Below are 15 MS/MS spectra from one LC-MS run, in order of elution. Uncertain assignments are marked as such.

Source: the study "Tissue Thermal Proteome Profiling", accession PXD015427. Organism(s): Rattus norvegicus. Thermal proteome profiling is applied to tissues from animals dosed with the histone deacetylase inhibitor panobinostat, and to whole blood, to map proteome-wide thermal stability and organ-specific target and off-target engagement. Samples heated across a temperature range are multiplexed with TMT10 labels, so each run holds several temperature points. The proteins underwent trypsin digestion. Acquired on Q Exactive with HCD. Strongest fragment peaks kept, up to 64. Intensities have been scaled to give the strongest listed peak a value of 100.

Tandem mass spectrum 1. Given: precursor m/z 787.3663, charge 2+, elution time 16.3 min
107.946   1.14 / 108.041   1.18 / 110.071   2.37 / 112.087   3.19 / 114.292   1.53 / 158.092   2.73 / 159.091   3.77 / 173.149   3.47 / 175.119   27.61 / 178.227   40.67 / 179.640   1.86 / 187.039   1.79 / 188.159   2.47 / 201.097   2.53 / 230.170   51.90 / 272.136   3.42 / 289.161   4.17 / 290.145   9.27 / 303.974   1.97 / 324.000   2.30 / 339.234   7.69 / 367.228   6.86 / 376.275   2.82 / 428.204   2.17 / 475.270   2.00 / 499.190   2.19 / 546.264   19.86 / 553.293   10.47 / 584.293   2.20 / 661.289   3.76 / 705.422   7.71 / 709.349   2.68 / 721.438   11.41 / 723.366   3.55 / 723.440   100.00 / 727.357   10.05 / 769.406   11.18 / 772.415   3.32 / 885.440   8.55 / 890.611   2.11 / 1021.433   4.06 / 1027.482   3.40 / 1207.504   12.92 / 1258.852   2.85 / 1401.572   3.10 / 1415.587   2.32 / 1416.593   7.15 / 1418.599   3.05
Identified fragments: 175.119 [y1 +R], 289.161 [y2 +N], 546.264 [y4 +QE], 661.289 [y5 +N[Deamidated]], 1021.433 [y8 +SSW], 1207.504 [y10 +GE], 367.228 [b1 +[TMT6plex]-H], 553.293 [b3 +GE], 727.357 [b5 +SS], 158.092 [y1-NH3], 272.136 [y2-NH3], 709.349 [b5-H2O], 339.234 [a1], 110.071 [immonium H], 112.087 [immonium R-NH3], 159.091 [immonium W], 230.170 [cleaved tag]
Peptide call: [TMT6plex]-HGESSWN[Deamidated]QENR
Certainty: moderate, 80%
Alternative assignments: [TMT6plex]-HGESSWNQEN[Deamidated]R - very low, 10%; [TMT6plex]-HGESSWNQ[Deamidated]ENR - very low, 5%
These differ only in where the modification sits.

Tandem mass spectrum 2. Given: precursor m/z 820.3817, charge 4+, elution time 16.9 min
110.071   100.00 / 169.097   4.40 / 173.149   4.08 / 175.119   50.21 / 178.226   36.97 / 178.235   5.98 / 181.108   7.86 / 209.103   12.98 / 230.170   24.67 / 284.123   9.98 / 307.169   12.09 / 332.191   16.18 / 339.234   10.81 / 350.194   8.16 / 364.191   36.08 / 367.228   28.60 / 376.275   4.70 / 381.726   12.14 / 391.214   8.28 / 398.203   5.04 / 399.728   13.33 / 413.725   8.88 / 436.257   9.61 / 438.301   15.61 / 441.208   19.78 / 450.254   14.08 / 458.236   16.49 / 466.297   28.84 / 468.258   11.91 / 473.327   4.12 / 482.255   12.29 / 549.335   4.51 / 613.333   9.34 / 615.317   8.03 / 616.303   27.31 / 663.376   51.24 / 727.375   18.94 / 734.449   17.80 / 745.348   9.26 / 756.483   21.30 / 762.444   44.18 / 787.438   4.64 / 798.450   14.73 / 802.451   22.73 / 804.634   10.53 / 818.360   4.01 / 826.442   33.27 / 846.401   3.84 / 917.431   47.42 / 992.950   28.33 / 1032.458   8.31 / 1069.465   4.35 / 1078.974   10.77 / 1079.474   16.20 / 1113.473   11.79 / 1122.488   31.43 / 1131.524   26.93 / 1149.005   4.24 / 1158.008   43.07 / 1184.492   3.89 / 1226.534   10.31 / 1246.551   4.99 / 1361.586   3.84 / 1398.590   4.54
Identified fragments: 175.119 [y1 +R], 458.236 [y4 +PAD], 616.303 [y6 +SA], 745.348 [y7 +E], 846.401 [y8 +T], 917.431 [y9 +A], 1032.458 [y10 +D], 1131.524 [y11 +V], 1246.551 [y12 +D], 1361.586 [y13 +D], 992.950 [y19++], 1078.974 [y21++ +GD], 1122.488 [y22++ +S], 1158.008 [y23++ +A], 1226.534 [y24++ +H], 367.228 [b1 +[TMT6plex]-H], 466.297 [b2 +V], 613.333 [b3 +M[Oxidation]], 307.169 [b3++], 727.375 [b4 +N], 364.191 [b4++], 826.442 [b5 +V], 413.725 [b5++], 482.255 [b6++ +H], 441.208 [y4-NH3], 1149.005 [y23-H2O++], 549.335 [b3-CH4SO], 663.376 [b4-CH4SO], 762.444 [b5-CH4SO], 339.234 [a1], 438.301 [a2], 798.450 [a5], 169.097 [int AP], 181.108 [int HA-CO], 209.103 [int HA], 284.123 [int PAD], 110.071 [immonium H], 230.170 [cleaved tag], 1079.474 [y21++ M+1]
Peptide call: [TMT6plex]-HVM[Oxidation]NVHASGDASHTARDDVDATESAPADR isolated at M+1
Certainty: very high, 99%
Intensity explained: 76%; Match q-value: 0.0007

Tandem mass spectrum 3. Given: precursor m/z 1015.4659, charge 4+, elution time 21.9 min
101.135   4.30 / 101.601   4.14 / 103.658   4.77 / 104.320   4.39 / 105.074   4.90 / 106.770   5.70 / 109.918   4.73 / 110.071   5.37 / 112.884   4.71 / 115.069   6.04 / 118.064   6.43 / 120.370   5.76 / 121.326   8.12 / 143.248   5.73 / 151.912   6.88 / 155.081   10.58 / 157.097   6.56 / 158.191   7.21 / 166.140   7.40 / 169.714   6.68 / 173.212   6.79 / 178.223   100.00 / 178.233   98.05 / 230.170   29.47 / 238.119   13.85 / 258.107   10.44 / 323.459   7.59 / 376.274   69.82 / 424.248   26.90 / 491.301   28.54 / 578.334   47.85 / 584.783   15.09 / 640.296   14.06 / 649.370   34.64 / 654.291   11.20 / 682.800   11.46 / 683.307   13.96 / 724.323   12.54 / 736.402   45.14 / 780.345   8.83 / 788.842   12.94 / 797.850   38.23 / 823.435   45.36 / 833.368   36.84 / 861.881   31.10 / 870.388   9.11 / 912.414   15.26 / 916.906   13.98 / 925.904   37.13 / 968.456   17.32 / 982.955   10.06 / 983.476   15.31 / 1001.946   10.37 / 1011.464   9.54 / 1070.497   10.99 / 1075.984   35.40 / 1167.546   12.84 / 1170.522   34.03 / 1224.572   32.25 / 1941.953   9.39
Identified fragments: 376.274 [y1 +K[TMT6plex]], 491.301 [y2 +D], 578.334 [y3 +S], 649.370 [y4 +A], 736.402 [y5 +S], 823.435 [y6 +S], 983.476 [y7 +C[Carbamidomethyl]], 1070.497 [y8 +S], 1167.546 [y9 +P], 1224.572 [y10 +G], 424.248 [b2 +[TMT6plex]-GH], 968.456 [b8], 1170.522 [b10 +SD], 654.291 [b11++ +H], 682.800 [b12++ +G], 797.850 [b14++ +TE], 833.368 [b15++ +A], 861.881 [b16++ +G], 925.904 [b17++ +Q], 724.323 [b13-H2O++], 788.842 [b14-H2O++], 916.906 [b17-H2O++], 1001.946 [b19-H2O++], 155.081 [int GP], 258.107 [int EAG], 110.071 [immonium H], 230.170 [cleaved tag], 683.307 [b12++ M+1]
Peptide call: [TMT6plex]-GHTGPSSN[Deamidated]SDHGTEAGQIGEPGTATGEAGPSC[Carbamidomethyl]SSASDK[TMT6plex] isolated at M+1
Certainty: high, 90%
Intensity explained: 61%

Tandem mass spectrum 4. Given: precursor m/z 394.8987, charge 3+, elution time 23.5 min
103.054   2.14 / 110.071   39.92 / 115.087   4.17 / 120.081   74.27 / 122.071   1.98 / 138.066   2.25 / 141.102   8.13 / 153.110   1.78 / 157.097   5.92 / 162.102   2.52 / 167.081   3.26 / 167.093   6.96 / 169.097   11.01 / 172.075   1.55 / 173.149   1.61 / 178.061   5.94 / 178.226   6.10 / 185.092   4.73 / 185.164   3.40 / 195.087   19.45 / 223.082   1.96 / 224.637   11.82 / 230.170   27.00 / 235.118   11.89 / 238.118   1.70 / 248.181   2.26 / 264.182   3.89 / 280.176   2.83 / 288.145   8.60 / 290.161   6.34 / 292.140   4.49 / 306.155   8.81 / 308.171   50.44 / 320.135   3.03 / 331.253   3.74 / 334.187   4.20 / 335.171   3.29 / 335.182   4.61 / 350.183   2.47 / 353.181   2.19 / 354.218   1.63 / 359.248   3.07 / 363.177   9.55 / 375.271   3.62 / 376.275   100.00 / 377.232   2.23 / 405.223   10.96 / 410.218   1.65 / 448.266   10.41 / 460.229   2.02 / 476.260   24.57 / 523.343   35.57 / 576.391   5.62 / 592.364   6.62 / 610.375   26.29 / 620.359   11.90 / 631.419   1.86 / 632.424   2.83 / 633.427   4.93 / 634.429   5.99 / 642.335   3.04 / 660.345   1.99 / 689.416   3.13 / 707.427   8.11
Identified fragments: 376.275 [y1 +K[TMT6plex]], 523.343 [y2 +F], 610.375 [y3 +S], 707.427 [y4 +P], 354.218 [y4++], 308.171 [b3 +IGH], 405.223 [b4 +P], 476.260 [b5 +A], 660.345 [b7 +PS], 359.248 [y1-NH3], 592.364 [y3-H2O], 689.416 [y4-H2O], 290.161 [b3-H2O], 642.335 [b7-H2O], 280.176 [a3], 448.266 [a5], 141.102 [int PA-CO], 157.097 [int PS-CO], 167.081 [int PS-H2O], 167.093 [int GH-CO], 169.097 [int PA], 185.092 [int PS], 195.087 [int GH], 235.118 [int HP], 292.140 [int GHP], 306.155 [int HPA], 353.181 [int PAPS], 363.177 [int GHPA], 110.071 [immonium H], 120.081 [immonium F], 230.170 [cleaved tag]
Peptide call: IGHPAPSFK[TMT6plex]
Certainty: very high, 99%
Intensity explained: 81%; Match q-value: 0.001

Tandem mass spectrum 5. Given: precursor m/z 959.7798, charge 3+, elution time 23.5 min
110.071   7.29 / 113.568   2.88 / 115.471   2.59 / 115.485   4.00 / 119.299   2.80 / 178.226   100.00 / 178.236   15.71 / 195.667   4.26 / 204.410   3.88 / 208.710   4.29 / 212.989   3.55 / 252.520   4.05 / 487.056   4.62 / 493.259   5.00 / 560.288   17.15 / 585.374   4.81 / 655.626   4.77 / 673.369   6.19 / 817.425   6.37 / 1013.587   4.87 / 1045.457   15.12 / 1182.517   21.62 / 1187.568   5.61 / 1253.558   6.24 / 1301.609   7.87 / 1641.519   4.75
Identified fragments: 1045.457 [y8], 1182.517 [y9 +H], 1253.558 [y10 +A], 560.288 [b3 +[TMT6plex]-SQD], 673.369 [b4 +L], 817.425 [b6 +SG], 1187.568 [b10], 1301.609 [b12 +GG], 110.071 [immonium H]
Peptide call: [TMT6plex]-SQDLSGPASN[Deamidated]GGVSHAHSYEAQYER
Certainty: high, 90%
Intensity explained: 35%

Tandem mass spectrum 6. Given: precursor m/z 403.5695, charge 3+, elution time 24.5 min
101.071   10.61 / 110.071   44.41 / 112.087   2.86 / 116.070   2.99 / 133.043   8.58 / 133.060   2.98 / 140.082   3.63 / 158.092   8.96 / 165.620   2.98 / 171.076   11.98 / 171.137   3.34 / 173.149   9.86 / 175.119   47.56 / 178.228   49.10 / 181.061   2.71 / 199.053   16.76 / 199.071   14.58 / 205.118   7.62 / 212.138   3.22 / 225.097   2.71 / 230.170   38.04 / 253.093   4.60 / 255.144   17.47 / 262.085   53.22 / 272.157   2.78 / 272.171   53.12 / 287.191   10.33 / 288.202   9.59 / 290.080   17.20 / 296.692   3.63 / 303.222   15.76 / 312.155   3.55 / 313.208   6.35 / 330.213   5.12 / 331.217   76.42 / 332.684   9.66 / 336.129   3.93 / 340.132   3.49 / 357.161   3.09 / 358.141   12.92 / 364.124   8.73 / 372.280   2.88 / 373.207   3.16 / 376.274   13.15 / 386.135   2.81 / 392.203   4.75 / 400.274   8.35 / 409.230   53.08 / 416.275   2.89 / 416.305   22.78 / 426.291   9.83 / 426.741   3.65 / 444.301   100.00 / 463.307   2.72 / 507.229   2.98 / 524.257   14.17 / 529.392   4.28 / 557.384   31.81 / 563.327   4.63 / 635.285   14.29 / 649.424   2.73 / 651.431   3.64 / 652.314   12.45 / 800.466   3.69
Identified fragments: 175.119 [y1 +R], 272.171 [y2 +P], 409.230 [y3 +H], 205.118 [y3++], 524.257 [y4 +N[Deamidated]], 652.314 [y5 +Q], 331.217 [b1 +[TMT6plex]-T], 444.301 [b2 +L], 557.384 [b3 +L], 800.466 [b5 +QN[Deamidated]], 158.092 [y1-NH3], 255.144 [y2-NH3], 392.203 [y3-NH3], 507.229 [y4-NH3], 635.285 [y5-NH3], 426.291 [b2-H2O], 303.222 [a1], 416.305 [a2], 529.392 [a3], 225.097 [int N[Deamidated]H-CO], 253.093 [int N[Deamidated]H], 101.071 [immonium Q], 110.071 [immonium H], 112.087 [immonium R-NH3], 230.170 [cleaved tag]
Peptide call: [TMT6plex]-TLLQN[Deamidated]HPR
Certainty: very high, 99%
Intensity explained: 64%; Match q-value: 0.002

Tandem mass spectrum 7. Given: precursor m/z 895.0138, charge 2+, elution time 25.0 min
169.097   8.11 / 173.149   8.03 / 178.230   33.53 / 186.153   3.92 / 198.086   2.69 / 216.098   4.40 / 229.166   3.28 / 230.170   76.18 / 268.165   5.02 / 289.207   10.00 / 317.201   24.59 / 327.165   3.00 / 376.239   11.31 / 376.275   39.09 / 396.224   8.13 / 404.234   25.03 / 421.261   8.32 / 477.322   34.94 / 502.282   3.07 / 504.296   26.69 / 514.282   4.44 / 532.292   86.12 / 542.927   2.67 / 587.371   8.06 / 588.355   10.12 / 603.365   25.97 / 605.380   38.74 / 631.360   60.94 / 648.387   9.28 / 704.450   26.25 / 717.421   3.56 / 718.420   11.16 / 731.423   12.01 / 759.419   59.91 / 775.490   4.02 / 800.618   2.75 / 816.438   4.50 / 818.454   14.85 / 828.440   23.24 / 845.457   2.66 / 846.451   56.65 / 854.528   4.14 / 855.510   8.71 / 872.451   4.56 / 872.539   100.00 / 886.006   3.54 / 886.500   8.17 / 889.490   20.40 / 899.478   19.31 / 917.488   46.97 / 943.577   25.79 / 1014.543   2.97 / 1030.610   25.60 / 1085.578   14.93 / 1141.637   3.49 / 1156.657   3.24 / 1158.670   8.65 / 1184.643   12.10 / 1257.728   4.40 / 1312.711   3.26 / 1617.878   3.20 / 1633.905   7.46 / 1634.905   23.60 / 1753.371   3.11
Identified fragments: 376.275 [y1 +K[TMT6plex]], 477.322 [y2 +T], 605.380 [y3 +Q], 704.450 [y4 +V], 775.490 [y5 +A], 872.539 [y6 +P], 943.577 [y7 +A], 1030.610 [y8 +S], 1158.670 [y9 +Q], 1257.728 [y10 +V], 317.201 [b1 +[TMT6plex]-S], 404.234 [b2 +S], 532.292 [b3 +Q], 631.360 [b4 +V], 759.419 [b5 +Q], 846.451 [b6 +S], 917.488 [b7 +A], 1014.543 [b8 +P], 1085.578 [b9 +A], 1184.643 [b10 +V], 1312.711 [b11 +Q], 587.371 [y3-H2O], 588.355 [y3-NH3], 854.528 [y6-H2O], 855.510 [y6-NH3], 1141.637 [y9-NH3], 514.282 [b3-H2O], 828.440 [b6-H2O], 899.478 [b7-H2O], 289.207 [a1], 376.239 [a2], 504.296 [a3], 603.365 [a4], 731.423 [a5], 818.454 [a6], 889.490 [a7], 1156.657 [a10], 886.006 [parent-H2O++], 886.500 [parent-NH3++], 169.097 [int AP], 198.086 [int SQ-H2O], 216.098 [int SQ], 268.165 [int PAV], 327.165 [int SAPA], 396.224 [int PAVQ], 230.170 [cleaved tag]
Peptide call: [TMT6plex]-SSQVQSAPAVQTK[TMT6plex]
Certainty: very high, 99%
Intensity explained: 88%; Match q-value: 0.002; Specificity: one end was not made by the enzyme

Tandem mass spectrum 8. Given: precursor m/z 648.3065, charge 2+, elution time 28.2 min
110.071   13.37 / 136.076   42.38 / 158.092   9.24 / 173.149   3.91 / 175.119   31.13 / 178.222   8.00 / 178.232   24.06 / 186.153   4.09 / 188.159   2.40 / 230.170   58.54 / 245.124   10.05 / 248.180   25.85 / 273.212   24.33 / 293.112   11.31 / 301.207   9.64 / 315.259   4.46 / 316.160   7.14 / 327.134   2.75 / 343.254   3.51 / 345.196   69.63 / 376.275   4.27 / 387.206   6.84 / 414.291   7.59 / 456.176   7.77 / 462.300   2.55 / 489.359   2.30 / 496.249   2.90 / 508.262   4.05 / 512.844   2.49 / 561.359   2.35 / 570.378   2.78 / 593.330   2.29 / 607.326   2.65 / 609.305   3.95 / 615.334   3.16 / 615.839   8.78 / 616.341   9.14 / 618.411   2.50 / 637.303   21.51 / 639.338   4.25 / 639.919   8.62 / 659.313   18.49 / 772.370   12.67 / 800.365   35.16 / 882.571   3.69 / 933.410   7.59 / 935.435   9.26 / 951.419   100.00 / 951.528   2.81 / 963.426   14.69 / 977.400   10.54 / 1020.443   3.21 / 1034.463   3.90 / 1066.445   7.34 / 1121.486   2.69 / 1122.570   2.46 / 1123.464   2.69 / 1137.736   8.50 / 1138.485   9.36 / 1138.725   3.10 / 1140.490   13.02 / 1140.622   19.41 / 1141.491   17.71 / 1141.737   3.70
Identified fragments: 175.119 [y1 +R], 496.249 [y4 +YAS], 659.313 [y5 +Y], 951.419 [y7 +YE], 345.196 [b1 +[TMT6plex]-N[Deamidated]], 508.262 [b2 +Y], 637.303 [b3 +E], 800.365 [b4 +Y], 963.426 [b5 +Y], 1034.463 [b6 +A], 1121.486 [b7 +S], 158.092 [y1-NH3], 245.124 [y2-NH3], 316.160 [y3-NH3], 933.410 [y7-H2O], 609.305 [a3], 772.370 [a4], 935.435 [a5], 293.112 [int YE], 327.134 [int YY], 456.176 [int YEY], 136.076 [immonium Y], 230.170 [cleaved tag]
Peptide call: [TMT6plex]-N[Deamidated]YEYYASR
Certainty: very high, 99%
Intensity explained: 62%; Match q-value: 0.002

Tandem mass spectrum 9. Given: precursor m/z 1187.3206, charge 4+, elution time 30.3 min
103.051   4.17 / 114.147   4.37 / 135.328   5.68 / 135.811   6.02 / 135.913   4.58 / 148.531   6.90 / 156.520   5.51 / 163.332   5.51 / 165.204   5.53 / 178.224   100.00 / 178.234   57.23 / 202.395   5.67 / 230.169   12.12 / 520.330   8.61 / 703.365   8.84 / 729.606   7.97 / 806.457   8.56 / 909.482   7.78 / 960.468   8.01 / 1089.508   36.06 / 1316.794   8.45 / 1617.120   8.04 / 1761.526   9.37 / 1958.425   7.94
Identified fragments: 520.330 [y3 +GSK[TMT6plex]], 806.457 [y6 +SQA], 703.365 [b4], 960.468 [b6 +QE], 1089.508 [b7 +E], 230.169 [cleaved tag]
Peptide call: [TMT6plex]-MQVDQEEPHTEEQQPQTPAENK[TMT6plex]AESEEMETSQAGSK[TMT6plex] isolated at M+1
Certainty: low, 55%

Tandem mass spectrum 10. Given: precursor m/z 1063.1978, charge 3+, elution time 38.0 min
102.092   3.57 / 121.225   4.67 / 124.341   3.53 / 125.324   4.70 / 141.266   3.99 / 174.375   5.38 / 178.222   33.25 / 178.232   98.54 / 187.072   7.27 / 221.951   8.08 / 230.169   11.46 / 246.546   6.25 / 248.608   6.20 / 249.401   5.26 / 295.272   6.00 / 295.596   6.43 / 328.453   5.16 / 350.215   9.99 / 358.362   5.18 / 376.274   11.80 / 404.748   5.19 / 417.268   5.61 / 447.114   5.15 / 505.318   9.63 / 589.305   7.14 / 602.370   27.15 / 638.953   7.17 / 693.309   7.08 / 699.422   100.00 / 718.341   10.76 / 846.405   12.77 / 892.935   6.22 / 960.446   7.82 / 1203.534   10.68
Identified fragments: 376.274 [y1 +K[TMT6plex]], 505.318 [y2 +E], 602.370 [y3 +P], 699.422 [y4 +P], 350.215 [y4++], 589.305 [b3 +[TMT6plex]-TEE], 718.341 [b4 +E], 846.405 [b5 +Q], 960.446 [b7 +GG], 1203.534 [b10 +GGE], 187.072 [int GE], 230.169 [cleaved tag]
Peptide call: [TMT6plex]-TEEEQGGGGEAEGGVVVEGTGESLPPEK[TMT6plex] isolated at M+1
Certainty: high, 90%
Intensity explained: 48%; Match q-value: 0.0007

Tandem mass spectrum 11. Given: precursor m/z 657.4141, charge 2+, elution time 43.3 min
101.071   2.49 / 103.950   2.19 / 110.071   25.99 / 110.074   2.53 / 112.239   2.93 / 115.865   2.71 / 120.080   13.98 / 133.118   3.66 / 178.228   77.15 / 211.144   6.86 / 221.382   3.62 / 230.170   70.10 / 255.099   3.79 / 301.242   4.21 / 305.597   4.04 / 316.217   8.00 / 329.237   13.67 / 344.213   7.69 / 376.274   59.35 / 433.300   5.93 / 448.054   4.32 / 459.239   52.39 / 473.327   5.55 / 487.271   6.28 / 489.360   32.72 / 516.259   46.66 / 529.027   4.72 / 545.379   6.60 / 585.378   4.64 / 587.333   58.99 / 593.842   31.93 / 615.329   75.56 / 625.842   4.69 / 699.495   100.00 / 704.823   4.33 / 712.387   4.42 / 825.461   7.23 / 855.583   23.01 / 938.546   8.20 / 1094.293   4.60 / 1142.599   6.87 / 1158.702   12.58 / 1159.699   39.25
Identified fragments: 376.274 [y1 +K[TMT6plex]], 489.360 [y2 +L], 699.495 [y4 +PI], 855.583 [y6 +GV], 344.213 [b1 +[TMT6plex]-N], 459.239 [b2 +N[Deamidated]], 516.259 [b3 +G], 615.329 [b4 +V], 712.387 [b5 +P], 825.461 [b6 +I], 938.546 [b7 +L], 316.217 [a1], 587.333 [a4], 211.144 [int PI], 230.170 [cleaved tag]
Peptide call: [TMT6plex]-NN[Deamidated]GVPILK[TMT6plex]
Certainty: very high, 99%
Intensity explained: 65%; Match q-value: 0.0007

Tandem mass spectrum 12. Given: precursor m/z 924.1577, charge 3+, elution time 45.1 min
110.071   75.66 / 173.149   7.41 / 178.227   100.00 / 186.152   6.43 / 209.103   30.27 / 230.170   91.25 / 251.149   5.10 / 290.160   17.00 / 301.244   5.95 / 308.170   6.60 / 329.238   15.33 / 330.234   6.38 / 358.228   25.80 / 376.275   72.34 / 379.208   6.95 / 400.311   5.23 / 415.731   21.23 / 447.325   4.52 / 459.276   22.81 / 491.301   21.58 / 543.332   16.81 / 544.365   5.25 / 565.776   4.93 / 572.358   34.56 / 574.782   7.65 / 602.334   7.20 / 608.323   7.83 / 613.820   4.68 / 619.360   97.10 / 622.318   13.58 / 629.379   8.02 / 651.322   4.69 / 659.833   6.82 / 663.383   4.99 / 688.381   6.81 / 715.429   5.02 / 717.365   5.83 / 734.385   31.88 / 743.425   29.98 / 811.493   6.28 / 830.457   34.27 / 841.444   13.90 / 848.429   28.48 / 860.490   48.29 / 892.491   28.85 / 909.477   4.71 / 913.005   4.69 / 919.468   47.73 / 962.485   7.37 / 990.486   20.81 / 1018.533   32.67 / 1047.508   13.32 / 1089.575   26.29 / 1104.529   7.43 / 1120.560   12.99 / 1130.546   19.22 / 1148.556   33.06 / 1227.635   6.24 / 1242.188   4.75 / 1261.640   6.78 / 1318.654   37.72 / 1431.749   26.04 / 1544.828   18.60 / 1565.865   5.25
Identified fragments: 376.275 [y1 +K[TMT6plex]], 491.301 [y2 +D], 619.360 [y3 +Q], 734.385 [y4 +N[Deamidated]], 848.429 [y5 +N], 919.468 [y6 +A], 1018.533 [y7 +V], 1089.575 [y8 +A], 613.820 [y9++ +H], 358.228 [b1 +[TMT6plex]-Q], 459.276 [b2 +T], 572.358 [b3 +I], 629.379 [b4 +G], 743.425 [b5 +N], 830.457 [b6 +S], 990.486 [b7 +C[Carbamidomethyl]], 1047.508 [b8 +G], 1148.556 [b9 +T], 1261.640 [b10 +I], 1318.654 [b11 +G], 1431.749 [b12 +L], 1544.828 [b13 +I], 841.444 [b14++ +H], 602.334 [y3-NH3], 717.365 [y4-NH3], 962.485 [y16-NH3++], 1130.546 [b9-H2O], 330.234 [a1], 544.365 [a3], 715.429 [a5], 1120.560 [a9], 209.103 [int HA], 251.149 [int IH], 308.170 [int HAV], 379.208 [int HAVA], 110.071 [immonium H], 230.170 [cleaved tag]
Peptide call: [TMT6plex]-QTIGNSC[Carbamidomethyl]GTIGLIHAVANN[Deamidated]QDK[TMT6plex]
Certainty: very high, 98%
Intensity explained: 72%; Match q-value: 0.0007

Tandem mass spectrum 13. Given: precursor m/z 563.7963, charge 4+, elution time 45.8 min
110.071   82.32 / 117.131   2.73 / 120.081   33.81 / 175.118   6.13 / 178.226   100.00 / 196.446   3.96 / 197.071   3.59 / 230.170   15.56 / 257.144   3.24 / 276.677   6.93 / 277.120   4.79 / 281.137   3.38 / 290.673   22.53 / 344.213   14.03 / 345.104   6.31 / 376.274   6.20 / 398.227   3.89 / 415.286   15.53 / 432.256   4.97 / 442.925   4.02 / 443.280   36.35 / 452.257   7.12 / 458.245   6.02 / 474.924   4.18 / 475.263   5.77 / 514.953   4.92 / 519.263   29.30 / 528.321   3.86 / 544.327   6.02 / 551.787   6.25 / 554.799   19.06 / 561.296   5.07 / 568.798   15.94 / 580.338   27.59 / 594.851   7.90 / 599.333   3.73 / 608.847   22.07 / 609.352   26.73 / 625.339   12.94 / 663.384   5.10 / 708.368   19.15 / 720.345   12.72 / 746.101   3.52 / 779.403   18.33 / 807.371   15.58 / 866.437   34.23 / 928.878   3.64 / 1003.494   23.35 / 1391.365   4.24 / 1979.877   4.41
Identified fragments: 175.118 [y1 +R], 432.256 [y4 +VGT], 561.296 [y5 +E], 708.368 [y6 +F], 779.403 [y7 +A], 866.437 [y8 +S], 1003.494 [y9 +H], 344.213 [b1 +[TMT6plex]-N], 443.280 [b2 +V], 580.338 [b3 +H], 290.673 [b3++], 519.263 [b7++], 568.798 [b8++ +V], 625.339 [b9++ +L], 415.286 [a2], 277.120 [int FE], 345.104 [int N[Deamidated]DN], 110.071 [immonium H], 120.081 [immonium F], 230.170 [cleaved tag]
Peptide call: [TMT6plex]-NVHIN[Deamidated]DNVLHSAFEVGTR
Certainty: low, 50%
Alternative assignments: [TMT6plex]-NVHINDN[Deamidated]VLHSAFEVGTR - low, 45%
These differ only in where the modification sits.

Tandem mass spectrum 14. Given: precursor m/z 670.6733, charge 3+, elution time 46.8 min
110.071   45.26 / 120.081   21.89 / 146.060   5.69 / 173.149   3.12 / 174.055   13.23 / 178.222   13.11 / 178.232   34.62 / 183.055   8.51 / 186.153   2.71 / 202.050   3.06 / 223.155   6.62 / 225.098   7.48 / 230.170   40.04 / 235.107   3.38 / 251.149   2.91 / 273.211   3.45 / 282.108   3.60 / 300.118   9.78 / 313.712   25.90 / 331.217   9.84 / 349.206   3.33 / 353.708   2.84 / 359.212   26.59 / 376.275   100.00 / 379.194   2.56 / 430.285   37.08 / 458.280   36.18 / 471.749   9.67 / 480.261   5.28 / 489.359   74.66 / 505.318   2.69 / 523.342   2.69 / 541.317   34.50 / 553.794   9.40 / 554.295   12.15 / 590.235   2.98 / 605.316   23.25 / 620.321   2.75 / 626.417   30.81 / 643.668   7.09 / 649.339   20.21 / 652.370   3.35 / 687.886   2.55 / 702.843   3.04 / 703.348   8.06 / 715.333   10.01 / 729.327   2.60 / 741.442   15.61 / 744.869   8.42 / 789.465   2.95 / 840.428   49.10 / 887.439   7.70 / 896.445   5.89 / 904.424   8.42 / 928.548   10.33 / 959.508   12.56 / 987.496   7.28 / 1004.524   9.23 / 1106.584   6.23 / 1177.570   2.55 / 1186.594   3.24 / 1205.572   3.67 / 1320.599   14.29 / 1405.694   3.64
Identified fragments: 376.275 [y1 +K[TMT6plex]], 489.359 [y2 +L], 626.417 [y3 +H], 313.712 [y3++], 741.442 [y4 +D], 959.508 [y5 +W[Dioxidation]], 480.261 [y5++], 1106.584 [y6 +F], 553.794 [y6++], 1405.694 [y9 +PSD], 703.348 [y9++], 359.212 [b1 +[TMT6plex]-E], 458.280 [b2 +V], 605.316 [b3 +M[Oxidation]], 904.424 [b6 +PSD], 471.749 [y5-NH3++], 541.317 [b3-CH4SO], 840.428 [b6-CH4SO], 987.496 [b7-CH4SO], 1205.572 [b8-CH4SO], 1320.599 [b9-CH4SO], 331.217 [a1], 430.285 [a2], 649.339 [parent-CH4SO+++], 223.155 [int HL-CO], 251.149 [int HL], 282.108 [int PSD-H2O], 300.118 [int PSD], 110.071 [immonium H], 120.081 [immonium F], 230.170 [cleaved tag], 554.295 [y6++ M+1]
Peptide call: [TMT6plex]-EVM[Oxidation]PSDFW[Dioxidation]DHLK[TMT6plex]
Certainty: high, 90%
Intensity explained: 78%; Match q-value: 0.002

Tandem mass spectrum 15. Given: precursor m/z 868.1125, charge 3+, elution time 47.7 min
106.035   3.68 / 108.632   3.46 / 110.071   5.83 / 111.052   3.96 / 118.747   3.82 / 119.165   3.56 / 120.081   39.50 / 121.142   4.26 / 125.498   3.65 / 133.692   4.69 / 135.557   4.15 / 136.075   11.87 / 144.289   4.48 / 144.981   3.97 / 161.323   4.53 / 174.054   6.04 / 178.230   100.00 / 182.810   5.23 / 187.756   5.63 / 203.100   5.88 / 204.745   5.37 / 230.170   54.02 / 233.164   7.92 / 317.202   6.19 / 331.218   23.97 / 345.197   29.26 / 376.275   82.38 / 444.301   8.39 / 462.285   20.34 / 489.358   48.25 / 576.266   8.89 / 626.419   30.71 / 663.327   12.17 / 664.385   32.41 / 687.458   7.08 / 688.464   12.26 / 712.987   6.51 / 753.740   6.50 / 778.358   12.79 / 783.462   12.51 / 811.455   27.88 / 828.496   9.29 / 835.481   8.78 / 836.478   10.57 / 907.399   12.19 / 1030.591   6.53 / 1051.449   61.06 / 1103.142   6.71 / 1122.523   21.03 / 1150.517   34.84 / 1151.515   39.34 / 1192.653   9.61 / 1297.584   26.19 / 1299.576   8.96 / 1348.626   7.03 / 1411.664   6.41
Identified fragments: 376.275 [y1 +K[TMT6plex]], 489.358 [y2 +I], 626.419 [y3 +H], 1192.653 [y8], 317.202 [b1 +[TMT6plex]-S], 663.327 [b4 +GAW[Dioxidation]], 778.358 [b5 +D], 907.399 [b6 +E], 1051.449 [b8 +SG], 1150.517 [b9 +V], 1297.584 [b10 +F], 1122.523 [a9], 203.100 [int TT], 110.071 [immonium H], 120.081 [immonium F], 136.075 [immonium Y], 230.170 [cleaved tag], 1151.515 [b9 M+1]
Peptide call: [TMT6plex]-SGAW[Dioxidation]DESGVFIYTTSNHIK[TMT6plex]
Certainty: high, 85%
Intensity explained: 54%; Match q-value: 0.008